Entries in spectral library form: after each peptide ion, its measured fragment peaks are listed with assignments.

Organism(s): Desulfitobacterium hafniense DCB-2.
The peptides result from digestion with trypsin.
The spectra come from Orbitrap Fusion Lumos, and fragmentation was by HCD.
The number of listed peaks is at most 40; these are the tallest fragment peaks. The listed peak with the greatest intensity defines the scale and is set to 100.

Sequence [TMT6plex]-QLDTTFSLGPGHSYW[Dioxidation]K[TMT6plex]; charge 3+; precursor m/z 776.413
110.072 29 imm H
120.081 17 imm F
136.076 22 imm Y
162.282 7
178.253 100
180.260 7
204.794 7
224.940 6
230.172 26 cleaved tag
235.000 8
337.091 7
348.072 9
358.231 19 b_1
377.280 8
391.406 8
401.597 7
432.219 8
491.256 10 y_5²⁺
525.335 7
543.297 8
570.917 8
575.973 8
577.322 10 y_2-NH3
586.343 24 b_3
594.351 8 y_2
599.734 8
687.390 12 b_4
699.594 9
757.412 17 y_3
766.620 9
770.432 11 b_5-H2O
788.441 20 b_5
844.446 37 y_4
935.508 9 b_6
981.505 13 y_5
991.112 8
1004.531 13 b_7-H2O
1022.545 23 b_7
1192.651 18 b_9
1243.166 8
Probability correct: 90%

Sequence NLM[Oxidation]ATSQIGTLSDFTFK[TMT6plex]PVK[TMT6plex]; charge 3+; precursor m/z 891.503
101.072 10 imm Q
155.083 10 int. AT-H2O
173.093 8 int. AT
178.250 45
178.257 20
183.114 12
191.086 17 int. M[Oxidation]A-CO
200.141 40 a_2
216.099 22 int. SQ
219.081 32 int. M[Oxidation]A
228.136 31 b_2
230.172 70 cleaved tag
302.119 12 int. M[Oxidation]AT-H2O
311.173 21 b_3-CH4SO
320.130 11 int. M[Oxidation]AT
357.161 8 b_3-H2O
375.172 40 b_3
376.278 40 y_1
446.209 8 b_4
465.334 8 y_4²⁺
475.348 9 y_2
538.868 9 y_5²⁺
572.401 100 y_3
589.393 9 y_6²⁺
662.928 19 y_7²⁺
663.430 25 y_7²⁺ M+1
763.960 11 y_9²⁺
764.459 17 y_9²⁺ M+1
821.004 9
899.537 15 y_12²⁺
900.037 42
929.660 21 y_4
956.076 10 y_13²⁺
956.579 15 y_13²⁺ M+1
1076.730 12 y_5
1177.775 9 y_6
1178.784 10 y_6 M+1
1226.667 16
1325.848 13
1527.906 13
Probability correct: 99%

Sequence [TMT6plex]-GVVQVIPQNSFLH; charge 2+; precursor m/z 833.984
108.397 5
110.072 12 imm H
120.492 4
131.589 4
135.818 4
135.943 4
135.965 4
138.888 4
151.921 4
155.488 5
156.078 38 y_1
178.251 100
178.258 7
181.003 4
184.562 5
195.322 5
200.089 5
201.409 5
205.349 5
213.102 5
226.120 6 int. PQ
228.085 5
237.120 6
269.163 9 y_2
286.510 6
326.753 6
340.164 10 int. PQN
364.266 7
386.263 8 b_2
485.331 10 b_3
529.243 7
613.391 43 b_4
684.465 8 a_5
685.523 7
697.089 6
712.460 59 b_5
797.553 9 a_6
825.545 51 b_6
923.330 6
1184.260 6
Probability correct: 99%

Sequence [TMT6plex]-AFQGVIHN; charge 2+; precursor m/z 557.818
110.072 75 imm H
120.082 2 imm F
133.062 2 y_1
138.067 2
156.078 12
166.062 5
178.254 2
181.110 2
223.157 3 int. IH-CO
230.172 11 cleaved tag
234.125 4
235.084 3
251.152 9 int. IH
252.111 10 y_2-H2O
253.095 12 y_2-NH3
270.122 37 y_2
273.214 6 a_1
276.136 2 int. FQ
288.673 5
301.209 15 b_1
317.184 4
366.180 1 y_3-NH3
383.206 3 y_3
420.284 5 a_2
448.279 16 b_2
465.306 6
500.796 2
548.344 5 a_3
576.339 25 b_3
589.370 2
605.365 6 a_4
633.360 100 b_4
687.408 2
704.434 54 a_5
715.402 2 b_5-NH3
731.443 2
732.429 87 b_5
801.524 1
817.519 8 a_6
845.513 30 b_6
Probability correct: 99%